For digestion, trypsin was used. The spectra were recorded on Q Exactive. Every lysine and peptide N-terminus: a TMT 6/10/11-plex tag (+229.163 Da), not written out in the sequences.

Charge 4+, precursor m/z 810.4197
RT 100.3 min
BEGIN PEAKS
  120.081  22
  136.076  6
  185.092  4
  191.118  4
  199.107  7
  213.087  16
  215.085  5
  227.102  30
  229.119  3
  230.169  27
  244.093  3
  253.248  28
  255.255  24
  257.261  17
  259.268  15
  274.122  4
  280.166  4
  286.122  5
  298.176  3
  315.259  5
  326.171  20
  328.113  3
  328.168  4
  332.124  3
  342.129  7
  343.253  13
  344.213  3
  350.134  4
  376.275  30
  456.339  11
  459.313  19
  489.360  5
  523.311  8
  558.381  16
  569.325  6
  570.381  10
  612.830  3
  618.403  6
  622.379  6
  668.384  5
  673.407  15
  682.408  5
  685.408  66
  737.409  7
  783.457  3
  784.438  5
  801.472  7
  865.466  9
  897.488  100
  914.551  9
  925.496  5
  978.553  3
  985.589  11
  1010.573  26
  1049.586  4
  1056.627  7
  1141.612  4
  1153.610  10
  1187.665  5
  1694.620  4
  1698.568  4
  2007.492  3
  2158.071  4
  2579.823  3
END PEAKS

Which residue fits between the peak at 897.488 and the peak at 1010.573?
For a gap of 113.085, the match is leucine or isoleucine (L/I), with residue mass 113.084.

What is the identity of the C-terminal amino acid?
K, that is, lysine.

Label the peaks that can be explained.
376.275 [y1 +K]; 523.311 [y2 +M[Oxidation]]; 622.379 [y3 +V]; 737.409 [y4 +D]; 865.466 [y5 +Q]; 978.553 [y6 +L]; 1049.586 [y7 +A]; 343.253 [b1 +I]; 456.339 [b2 +L]; 570.381 [b3 +N]; 685.408 [b4 +D]; 897.488 [b6 +PD]; 1010.573 [b7 +L]; 1141.612 [b8 +M]; 459.313 [y2-64]; 558.381 [y3-64]; 673.407 [y4-64]; 801.472 [y5-64]; 914.551 [y6-64]; 985.589 [y7-64]; 1056.627 [y8-64]; 1187.665 [y9-64]; 668.384 [b4-17]; 315.259 [a1]; 185.092 [DP-28 internal]; 199.107 [PE-28 internal]; 213.087 [DP internal]; 227.102 [PE internal]; 229.119 [DL internal]; 244.093 [QD internal]; 274.122 [MAA internal]; 326.171 [PDL internal]; 328.113 [DPD internal]; 332.124 [FSD-18 internal]; 342.129 [DPE internal]; 350.134 [FSD internal]; 120.081 [Imm-F]; 230.169 [whole tag]

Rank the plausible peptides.
ILNDPDLMTAFSDPEVMAALQDVM[Oxidation]K
Conf.: 99%

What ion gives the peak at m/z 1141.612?
Ion: b8. m/z: 1141.612. Corresponds to the first 8 residues (ILNDPDLM), charge 1+.